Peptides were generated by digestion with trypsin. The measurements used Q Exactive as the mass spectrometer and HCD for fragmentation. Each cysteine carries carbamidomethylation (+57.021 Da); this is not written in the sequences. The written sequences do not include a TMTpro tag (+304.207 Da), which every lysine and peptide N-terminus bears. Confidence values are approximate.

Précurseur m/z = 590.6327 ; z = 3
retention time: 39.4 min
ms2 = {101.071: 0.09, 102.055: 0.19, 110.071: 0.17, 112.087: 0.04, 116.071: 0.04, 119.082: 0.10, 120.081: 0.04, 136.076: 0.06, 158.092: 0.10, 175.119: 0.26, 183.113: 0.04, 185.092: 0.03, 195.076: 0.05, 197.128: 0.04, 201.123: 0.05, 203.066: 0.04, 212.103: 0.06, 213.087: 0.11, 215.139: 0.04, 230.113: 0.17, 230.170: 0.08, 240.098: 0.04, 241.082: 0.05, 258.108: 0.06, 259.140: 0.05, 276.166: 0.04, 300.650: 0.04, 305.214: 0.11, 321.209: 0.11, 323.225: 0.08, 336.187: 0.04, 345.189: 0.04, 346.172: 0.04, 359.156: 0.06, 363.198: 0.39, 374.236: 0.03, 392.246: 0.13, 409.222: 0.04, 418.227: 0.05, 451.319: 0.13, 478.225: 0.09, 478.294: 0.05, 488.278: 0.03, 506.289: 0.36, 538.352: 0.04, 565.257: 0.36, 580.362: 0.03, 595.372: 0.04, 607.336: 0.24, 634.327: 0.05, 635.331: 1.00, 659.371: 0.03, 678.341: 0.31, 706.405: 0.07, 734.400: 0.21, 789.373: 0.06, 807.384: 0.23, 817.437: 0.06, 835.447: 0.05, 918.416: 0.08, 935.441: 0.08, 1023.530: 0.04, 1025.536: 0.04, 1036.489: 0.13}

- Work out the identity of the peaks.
  635.331 (b3) | 363.198 (y3) | 506.289 (b2) | 565.257 (y5) | 678.341 (y6) | 175.119 (y1) | 607.336 (a3) | 807.384 (y7) | 734.400 (b4) | 102.055 (imm(E)) | 230.113 (int TQ) | 1036.489 (y9) | 392.246 (b1) | 305.214 (tag ion) | 158.092 (y1-17) | 478.225 (y4) | 101.071 (imm(Q)) | 935.441 (y8) | 918.416 (y8-17) | 706.405 (a4) | 212.103 (int TQ-18) | 258.108 (int QE) | 359.156 (int TQE) | 817.437 (b5-18) | 789.373 (y7-18) | 259.140 (y2-17) | 201.123 (int VT) | 835.447 (b5) | 478.294 (a2) | 240.098 (int QE-18) | 112.087 (imm(R-17)) | 183.113 (int VT-18) | 203.066 (int SD) | 346.172 (y3-17) | 276.166 (y2) | 345.189 (y3-18) | 488.278 (b2-18)

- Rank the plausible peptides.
  SNEVTQEISDSTR
How sure: firm, 99%
Not ruled out: n/a

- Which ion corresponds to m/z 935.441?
  m/z 935.441 is assigned as y8, that is, the last 8 residues (QEISDSTR), charge 1+.